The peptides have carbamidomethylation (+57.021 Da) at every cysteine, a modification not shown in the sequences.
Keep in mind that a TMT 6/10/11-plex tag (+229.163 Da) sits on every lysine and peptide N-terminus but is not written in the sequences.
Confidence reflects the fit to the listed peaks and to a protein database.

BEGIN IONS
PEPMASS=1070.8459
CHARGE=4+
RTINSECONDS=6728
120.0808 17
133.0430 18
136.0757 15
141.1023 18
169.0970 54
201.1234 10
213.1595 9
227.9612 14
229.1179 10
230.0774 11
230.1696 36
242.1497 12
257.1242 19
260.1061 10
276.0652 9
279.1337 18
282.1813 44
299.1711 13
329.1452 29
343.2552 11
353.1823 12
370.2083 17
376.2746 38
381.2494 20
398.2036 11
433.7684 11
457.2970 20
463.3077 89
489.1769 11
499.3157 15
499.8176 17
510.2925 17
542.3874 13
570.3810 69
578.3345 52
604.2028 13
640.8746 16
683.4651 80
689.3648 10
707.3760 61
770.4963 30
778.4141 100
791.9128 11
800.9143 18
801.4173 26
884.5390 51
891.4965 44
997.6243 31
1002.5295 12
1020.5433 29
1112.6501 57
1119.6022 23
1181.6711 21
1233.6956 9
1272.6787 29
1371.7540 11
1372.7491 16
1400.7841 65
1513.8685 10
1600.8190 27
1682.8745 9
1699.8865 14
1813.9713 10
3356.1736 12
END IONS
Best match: LNIISNLDCVNDVIGIQQLSQSLLPAIVELAEDSK
Confidence in the match: very strong, 99%
Formula: C182[13C]8H321N45[15N]2O61S
Mass error: +3.6 ppm
Backbone bonds with an ion: 22 of 34
Organism: Drosophila melanogaster
Measured neutral mass: 4279.354 Da
Assigned peaks: y1 (376.2746), y2 (463.3077), y3 (578.3345), y4 (707.3760), y5 (778.4141), y6 (891.4965), y7 (1020.5433), y8 (1119.6022), y11 (1400.7841), y12 (1513.8685), b1 (343.2552), b2 (457.2970), b3 (570.3810), b4 (683.4651), b5 (770.4963), b6 (884.5390), b7 (997.6243), b8 (1112.6501), b9 (1272.6787), b10 (1371.7540), b12 (1600.8190), b13 (1699.8865), y4-H2O (689.3648), y7-H2O (1002.5295), b13-NH3 (1682.8745), a3 (542.3874), internal PA-CO (141.1023), internal PA (169.0970), internal IS (201.1234), internal VI (213.1595), internal LD (229.1179), internal ND (230.0774), internal IQ (242.1497), internal QQ (257.1242), internal CV (260.1061), internal DC (276.0652), internal LPA (282.1813), internal GIQ (299.1711), internal VND (329.1452), internal IQQ (370.2083), internal PAIV (381.2494), internal DCVN (489.1769), internal PAIVE (510.2925), C(cam) immonium (133.0430), tag ion (230.1696), b10 isotope (1372.7491)

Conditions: The sample was taken from Drosophila melanogaster. Sample conditions: material: embryos; time: 18-24 h after egg laying; extract: anti-HA immunoprecipitation; mixed conditions: BRWD3-HA IP and Oregon-R control IP, 3 replicates each. The protease used was trypsin. The mass spectrometer used was Orbitrap Fusion, with HCD as the fragmentation method.